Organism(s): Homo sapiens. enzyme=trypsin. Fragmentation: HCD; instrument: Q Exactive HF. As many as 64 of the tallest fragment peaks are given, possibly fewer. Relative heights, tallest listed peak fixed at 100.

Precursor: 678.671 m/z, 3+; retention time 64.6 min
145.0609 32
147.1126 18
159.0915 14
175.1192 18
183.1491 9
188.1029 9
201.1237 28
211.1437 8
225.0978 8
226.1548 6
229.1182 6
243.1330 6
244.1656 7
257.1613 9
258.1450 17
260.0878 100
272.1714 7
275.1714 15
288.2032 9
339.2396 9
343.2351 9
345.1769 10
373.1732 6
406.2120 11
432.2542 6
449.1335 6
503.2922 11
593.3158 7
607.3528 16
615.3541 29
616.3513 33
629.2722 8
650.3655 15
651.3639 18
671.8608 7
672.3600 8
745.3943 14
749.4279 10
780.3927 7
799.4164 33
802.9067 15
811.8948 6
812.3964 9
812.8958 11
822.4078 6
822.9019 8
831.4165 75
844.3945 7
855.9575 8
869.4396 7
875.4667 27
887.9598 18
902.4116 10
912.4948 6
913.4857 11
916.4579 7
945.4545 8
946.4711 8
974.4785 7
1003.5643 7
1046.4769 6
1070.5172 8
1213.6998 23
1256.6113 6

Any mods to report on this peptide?
Yes. Modification entry: oxidation on M7.

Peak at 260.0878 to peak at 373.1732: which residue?
The match is leucine or isoleucine (L/I): gap 113.0854, residue mass 113.0841.

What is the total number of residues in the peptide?
Number of residues: 19.

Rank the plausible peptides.
SGDLGDM[+15.9949]EPLKGTTPLMQK
Estimated probability: 99%

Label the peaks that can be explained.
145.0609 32 b2
147.1126 18 y1
159.0915 14 unknown
175.1192 18 unknown
183.1491 9 internal-PL-CO
188.1029 9 unknown
201.1237 28 internal-DL-CO
211.1437 8 internal-PL
225.0978 8 unknown
226.1548 6 unknown
229.1182 6 internal-DL
243.1330 6 unknown
244.1656 7 unknown
257.1613 9 y2-H2O
258.1450 17 y2-NH3
260.0878 100 b3
272.1714 7 unknown
275.1714 15 y2
288.2032 9 unknown
339.2396 9 internal-PLK
343.2351 9 unknown
345.1769 10 a4
373.1732 6 b4
406.2120 11 y3
432.2542 6 unknown
449.1335 6 internal-GDM[+15.9949]E
503.2922 11 unknown
593.3158 7 unknown
607.3528 16 y11++
615.3541 29 unknown
616.3513 33 y5
629.2722 8 unknown
650.3655 15 unknown
651.3639 18 unknown
671.8608 7 unknown
672.3600 8 unknown
745.3943 14 y13++
749.4279 10 unknown
780.3927 7 unknown
799.4164 33 y15-CH4SO++
802.9067 15 y14++
811.8948 6 unknown
812.3964 9 unknown
812.8958 11 unknown
822.4078 6 y15-H2O++
822.9019 8 y15-NH3++
831.4165 75 y15++
844.3945 7 unknown
855.9575 8 y16-CH4SO++
869.4396 7 unknown
875.4667 27 y8
887.9598 18 y16++
902.4116 10 unknown
912.4948 6 unknown
913.4857 11 unknown
916.4579 7 unknown
945.4545 8 unknown
946.4711 8 unknown
974.4785 7 unknown
1003.5643 7 y9
1046.4769 6 unknown
1070.5172 8 unknown
1213.6998 23 y11
1256.6113 6 unknown

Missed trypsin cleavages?
The enzyme failed to cut after K11, giving a count of 1.

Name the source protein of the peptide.
Isoform 1AC of Catenin delta-1 (CTNND1, O60716-3), residues 920 to 938.

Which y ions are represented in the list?
y1, y2, y3, y5, y8, y9, y11, y13, y14, y15 and y16.